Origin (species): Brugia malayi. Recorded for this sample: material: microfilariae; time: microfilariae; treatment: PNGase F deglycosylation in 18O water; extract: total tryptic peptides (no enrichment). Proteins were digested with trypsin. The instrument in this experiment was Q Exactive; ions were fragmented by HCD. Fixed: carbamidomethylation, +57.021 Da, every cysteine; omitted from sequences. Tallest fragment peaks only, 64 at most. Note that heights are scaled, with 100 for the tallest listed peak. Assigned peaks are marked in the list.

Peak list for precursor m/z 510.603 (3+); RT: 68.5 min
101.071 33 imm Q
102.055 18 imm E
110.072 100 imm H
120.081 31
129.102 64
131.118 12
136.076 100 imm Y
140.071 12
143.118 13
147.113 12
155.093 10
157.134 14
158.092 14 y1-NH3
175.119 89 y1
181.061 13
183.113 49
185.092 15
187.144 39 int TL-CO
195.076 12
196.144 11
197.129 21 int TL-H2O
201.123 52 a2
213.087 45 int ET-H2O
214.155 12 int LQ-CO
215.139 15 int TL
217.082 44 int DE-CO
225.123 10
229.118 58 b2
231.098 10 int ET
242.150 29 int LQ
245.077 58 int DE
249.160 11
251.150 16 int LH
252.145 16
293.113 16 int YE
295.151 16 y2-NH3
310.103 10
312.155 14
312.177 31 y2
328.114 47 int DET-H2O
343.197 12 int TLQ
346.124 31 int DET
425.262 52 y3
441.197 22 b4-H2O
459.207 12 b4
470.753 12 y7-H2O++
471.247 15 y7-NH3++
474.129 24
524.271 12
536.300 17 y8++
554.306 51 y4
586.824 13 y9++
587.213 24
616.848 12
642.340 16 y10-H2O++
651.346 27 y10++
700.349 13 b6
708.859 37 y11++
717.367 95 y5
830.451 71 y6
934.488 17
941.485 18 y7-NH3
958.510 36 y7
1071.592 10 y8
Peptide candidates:
* LDETLQLYELHR (0.99)
Mods: none
Formula: C68H108N18O22
Calculated mass: 1528.7886 Da
Bond coverage: 11 of 11
Measured neutral mass: 1528.787 Da